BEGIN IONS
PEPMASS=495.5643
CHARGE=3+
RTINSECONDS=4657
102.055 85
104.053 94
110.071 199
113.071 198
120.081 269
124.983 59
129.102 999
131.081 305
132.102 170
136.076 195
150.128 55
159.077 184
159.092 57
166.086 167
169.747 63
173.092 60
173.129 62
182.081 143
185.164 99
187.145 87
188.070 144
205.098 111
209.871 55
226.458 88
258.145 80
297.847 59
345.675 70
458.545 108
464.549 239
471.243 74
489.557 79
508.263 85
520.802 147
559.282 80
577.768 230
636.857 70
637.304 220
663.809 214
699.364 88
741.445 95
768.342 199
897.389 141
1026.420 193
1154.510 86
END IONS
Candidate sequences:
1. GTTAKEEMERFW (very strong)
Mods: none; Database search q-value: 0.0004; Taxon: Homo sapiens; Residues whose order the peaks leave open: G1-T2, T3-A4, R10-F11
Fragment ions:
a(2) 131.081
imm. F 120.081
y(8)++ 577.768
y(4) 637.304
y(10)++ 663.809
y(5) 768.342
y(7) 1026.420
b(2) 159.077
y(6) 897.389
y(1) 205.098
imm. M 104.053
y(8) 1154.510
imm. E 102.055
y(3) 508.263
prec-H2O+++ 489.557
imm. W 159.092

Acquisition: Biological source: Homo sapiens. Sample details: material: prefrontal cortex, sarkosyl-insoluble filament extract; clinical group: FTLD-TDP type C; extract: sarkosyl-insoluble, chymotrypsin digest; fraction: 5. Proteolysis: chymotrypsin. The fragmentation method was HCD, and the measurements were made on Q Exactive Plus.